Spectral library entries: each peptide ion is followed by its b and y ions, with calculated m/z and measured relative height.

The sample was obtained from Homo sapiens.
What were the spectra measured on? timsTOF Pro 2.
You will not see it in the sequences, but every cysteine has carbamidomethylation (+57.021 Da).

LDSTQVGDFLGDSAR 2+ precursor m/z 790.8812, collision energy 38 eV
(333.188 7061) "y3", (448.215 1848) "y4", (505.237 3865) "y5", (545.257 4453) "b5", (618.321 5547) "y6", (644.325 2605) "b6"
(765.389 2017) "y7", (880.416 7563) "y8", (937.437 10000) "y9", (963.442 3276) "b9", (1036.506 7817) "y10", (1164.564 1848) "y11"

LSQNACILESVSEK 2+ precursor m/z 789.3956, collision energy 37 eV
(514.262 10000) "b5", (678.330 3110) "y6", (791.415 6221) "y7", (904.499 8223) "y8", (1135.566 2111) "y10", (1249.609 4778) "y11"

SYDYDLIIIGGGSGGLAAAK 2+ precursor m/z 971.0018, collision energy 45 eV
(289.187 5898) "y3", (360.224 4700) "y4", (366.130 5127) "b3", (644.220 4016) "b5", (674.383 1794) "y8", (731.405 5557) "y9"
(757.304 10000) "b6", (788.426 5298) "y10", (845.448 3931) "y11", (870.388 6494) "b7", (958.532 5044) "y12", (983.472 4102) "b8"
(1071.616 769) "y13", (1153.578 4614) "b10", (1184.700 2563) "y14", (1354.652 3162) "b13"

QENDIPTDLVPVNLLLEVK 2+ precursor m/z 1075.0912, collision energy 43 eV
(487.178 6152) "b4", (488.308 10000) "y4", (600.262 8335) "b5", (697.315 6411) "b6", (714.476 6538) "y6", (1024.640 3845) "y9"
(1125.542 1282) "b10", (1549.920 1282) "y14"

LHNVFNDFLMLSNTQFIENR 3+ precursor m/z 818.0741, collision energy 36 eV
(289.162 8369) "y2", (418.204 5610) "y3", (464.262 5610) "b4", (550.780 5508) "b9++", (611.330 6021) "b5", (672.842 6328) "b11++"
(678.357 4695) "y5", (773.380 2142) "b13++", (806.416 7041) "y6", (840.400 1837) "b7", (907.463 5000) "y7", (987.468 10000) "b8"
(1021.506 5508) "y8", (1100.552 3674) "b9", (1101.536 8164) "y18++", (1108.538 919) "y9", (1221.622 2245) "y10", (1231.593 7246) "b10"
(1352.663 3774) "y11"

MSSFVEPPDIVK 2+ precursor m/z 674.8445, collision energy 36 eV
(453.180 9507) "b4", (474.292 10000) "y4", (571.345 4443) "y5", (668.398 9385) "y6", (797.440 6050) "y7", (896.509 2964) "y8"

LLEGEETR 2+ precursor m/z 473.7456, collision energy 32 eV
(276.167 5220) "y2", (405.209 3230) "y3", (591.273 5898) "y5", (720.316 10000) "y6", (833.400 4038) "y7"

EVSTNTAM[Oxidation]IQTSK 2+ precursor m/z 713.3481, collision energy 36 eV
(335.193 8027) "y3", (576.335 10000) "y5", (723.371 3381) "y6", (794.408 7324) "y7", (1009.498 6621) "y9", (1197.578 6055) "y11"
(1279.583 3240) "b12"